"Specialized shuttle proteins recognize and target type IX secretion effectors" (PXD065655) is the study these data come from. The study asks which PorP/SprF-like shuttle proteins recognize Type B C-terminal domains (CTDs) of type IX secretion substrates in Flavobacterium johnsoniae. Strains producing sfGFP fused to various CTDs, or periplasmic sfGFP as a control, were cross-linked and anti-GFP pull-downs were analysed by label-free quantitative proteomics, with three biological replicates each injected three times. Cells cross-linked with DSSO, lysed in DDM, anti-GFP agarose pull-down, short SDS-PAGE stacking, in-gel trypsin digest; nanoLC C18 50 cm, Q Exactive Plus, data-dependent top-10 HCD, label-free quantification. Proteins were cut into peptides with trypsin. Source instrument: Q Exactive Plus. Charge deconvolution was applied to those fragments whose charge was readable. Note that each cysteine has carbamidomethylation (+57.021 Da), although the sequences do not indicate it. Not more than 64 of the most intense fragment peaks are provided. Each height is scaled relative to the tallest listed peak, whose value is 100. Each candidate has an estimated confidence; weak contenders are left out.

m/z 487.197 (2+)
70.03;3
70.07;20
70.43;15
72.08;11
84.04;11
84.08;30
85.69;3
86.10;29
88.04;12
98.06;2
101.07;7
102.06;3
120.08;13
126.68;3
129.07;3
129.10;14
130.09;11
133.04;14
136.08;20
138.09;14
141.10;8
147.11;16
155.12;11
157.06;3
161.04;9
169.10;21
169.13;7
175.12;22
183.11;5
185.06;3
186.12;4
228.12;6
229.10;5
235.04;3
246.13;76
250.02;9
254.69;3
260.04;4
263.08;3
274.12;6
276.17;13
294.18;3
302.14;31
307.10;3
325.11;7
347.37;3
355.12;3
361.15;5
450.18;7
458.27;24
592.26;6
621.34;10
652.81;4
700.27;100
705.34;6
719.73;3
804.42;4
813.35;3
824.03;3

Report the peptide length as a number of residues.
7 residues.

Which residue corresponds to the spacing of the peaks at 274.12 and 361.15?
The separation is 87.03, consistent with serine (S) at residue mass 87.03.

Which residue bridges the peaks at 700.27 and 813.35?
The residue matching the gap of 113.08 is leucine or isoleucine (L/I), residue mass 113.08.

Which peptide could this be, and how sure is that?
CISYCDR
Assignment confidence: high

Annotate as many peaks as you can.
175.12 y(1), 450.18 y(3), 700.27 y(5), 813.35 y(6), 274.12 b(2), 361.15 b(3), 133.04 a(1), 246.13 a(2), 86.10 immonium L/I, 88.04 immonium D, 136.08 immonium Y